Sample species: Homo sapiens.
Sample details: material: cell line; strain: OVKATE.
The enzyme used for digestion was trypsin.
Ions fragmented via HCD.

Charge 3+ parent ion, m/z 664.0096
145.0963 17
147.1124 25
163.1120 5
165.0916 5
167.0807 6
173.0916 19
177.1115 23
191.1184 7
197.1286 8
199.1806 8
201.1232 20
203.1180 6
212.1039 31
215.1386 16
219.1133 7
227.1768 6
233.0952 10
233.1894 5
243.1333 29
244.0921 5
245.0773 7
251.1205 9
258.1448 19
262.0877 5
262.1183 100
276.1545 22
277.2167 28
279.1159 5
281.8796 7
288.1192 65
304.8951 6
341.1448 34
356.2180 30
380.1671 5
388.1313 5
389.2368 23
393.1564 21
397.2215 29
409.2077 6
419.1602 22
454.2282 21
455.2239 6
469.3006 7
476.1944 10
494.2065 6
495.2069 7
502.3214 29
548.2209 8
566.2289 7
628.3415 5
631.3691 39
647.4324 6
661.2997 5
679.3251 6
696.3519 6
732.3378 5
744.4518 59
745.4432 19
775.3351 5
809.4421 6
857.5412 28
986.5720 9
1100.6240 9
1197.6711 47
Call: [Carbamyl]-AFMTADLPNELIELLEK (0.99)
Modified residues: carbamylation on the N-terminus; Theoretical neutral mass: 1989.0129 Da; Bonds covered: 13 of 16; Measured neutral mass: 1989.007 Da
Ion assignments:
* 145.10 = int. TA-CO
* 147.11 = y1+
* 173.09 = int. TA
* 199.18 = int. LI-CO
* 212.10 = int. PN
* 215.14 = int. EL-CO
* 227.18 = int. LI
* 233.10 = int. MT
* 243.13 = int. EL
* 244.09 = int. NE
* 251.12 = int. FM-CO
* 258.14 = y2-H2O+
* 262.12 = b2+
* 276.15 = y2+
* 279.12 = int. FM
* 288.12 = int. TAD
* 341.14 = int. PNE
* 356.22 = int. ELI
* 389.24 = y3+
* 393.16 = b3+
* 419.16 = int. MTAD
* 454.23 = int. LPNE
* 469.30 = int. LIEL
* 476.19 = b4-H2O+
* 494.21 = b4+
* 502.32 = y4+
* 631.37 = y5+
* 696.35 = int. PNELIE
* 744.45 = y6+
* 775.34 = b7-H2O+
* 857.54 = y7+
* 986.57 = y8+
* 1100.62 = y9+
* 1197.67 = y10+